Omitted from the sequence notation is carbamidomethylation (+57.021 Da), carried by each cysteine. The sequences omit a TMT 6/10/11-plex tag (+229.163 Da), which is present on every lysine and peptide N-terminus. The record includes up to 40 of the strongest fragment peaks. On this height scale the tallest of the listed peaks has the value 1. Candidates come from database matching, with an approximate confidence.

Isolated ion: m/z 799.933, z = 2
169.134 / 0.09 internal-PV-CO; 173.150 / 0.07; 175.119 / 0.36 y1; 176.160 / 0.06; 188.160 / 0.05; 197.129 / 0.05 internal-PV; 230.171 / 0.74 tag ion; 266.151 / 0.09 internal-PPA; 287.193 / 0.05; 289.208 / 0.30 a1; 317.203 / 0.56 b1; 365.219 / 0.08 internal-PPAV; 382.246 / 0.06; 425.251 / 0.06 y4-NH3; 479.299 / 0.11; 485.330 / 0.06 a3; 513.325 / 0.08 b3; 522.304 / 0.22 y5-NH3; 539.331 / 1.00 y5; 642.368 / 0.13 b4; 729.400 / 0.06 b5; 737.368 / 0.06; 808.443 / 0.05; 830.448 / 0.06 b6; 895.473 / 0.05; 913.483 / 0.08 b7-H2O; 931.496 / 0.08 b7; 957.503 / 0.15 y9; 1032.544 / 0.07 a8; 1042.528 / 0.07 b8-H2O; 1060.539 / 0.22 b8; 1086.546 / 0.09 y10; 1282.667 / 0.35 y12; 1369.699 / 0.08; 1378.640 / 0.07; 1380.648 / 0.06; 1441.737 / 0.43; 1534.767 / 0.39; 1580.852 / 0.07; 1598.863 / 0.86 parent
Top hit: SPVESTTEPPAVR
Estimated confidence: 0.99
Could also be: none in contention
Modifications: only the fixed ones | Molecular formula: C66[13C]4H116N17[15N]O24 | Matched intensity: 78% | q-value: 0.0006

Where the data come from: The sample is from Homo sapiens. The peptides result from digestion with trypsin. Instrument used: Q Exactive HF-X. These are deconvoluted peaks, so an ion of higher charge, the precursor included, can appear at its 1+ m/z.